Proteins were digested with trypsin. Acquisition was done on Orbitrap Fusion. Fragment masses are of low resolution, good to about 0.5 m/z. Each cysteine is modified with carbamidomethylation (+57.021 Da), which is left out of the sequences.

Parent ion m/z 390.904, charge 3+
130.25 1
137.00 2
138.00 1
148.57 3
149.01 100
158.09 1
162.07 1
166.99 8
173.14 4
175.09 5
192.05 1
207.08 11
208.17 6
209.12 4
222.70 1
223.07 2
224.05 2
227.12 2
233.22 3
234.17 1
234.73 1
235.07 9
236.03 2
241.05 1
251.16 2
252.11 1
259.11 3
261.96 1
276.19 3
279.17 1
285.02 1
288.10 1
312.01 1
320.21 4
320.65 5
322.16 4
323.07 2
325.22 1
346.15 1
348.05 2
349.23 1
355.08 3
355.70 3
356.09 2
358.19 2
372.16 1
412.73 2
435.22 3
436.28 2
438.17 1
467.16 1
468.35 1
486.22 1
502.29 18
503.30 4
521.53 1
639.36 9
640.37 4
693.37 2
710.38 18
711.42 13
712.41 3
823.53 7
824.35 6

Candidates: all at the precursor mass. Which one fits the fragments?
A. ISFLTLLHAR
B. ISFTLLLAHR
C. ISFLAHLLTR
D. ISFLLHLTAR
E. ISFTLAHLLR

Final answer: C, ISFLAHLLTR.

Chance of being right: 99%
Identified fragments: 175.09 y1 | 276.19 y2 | 502.29 y4 | 639.36 y5 | 710.38 y6 | 355.70 y6++ | 823.53 y7 | 412.73 y7++ | 259.11 y2-NH3 | 173.14 a2 | 503.30 y4 isotope | 640.37 y5 isotope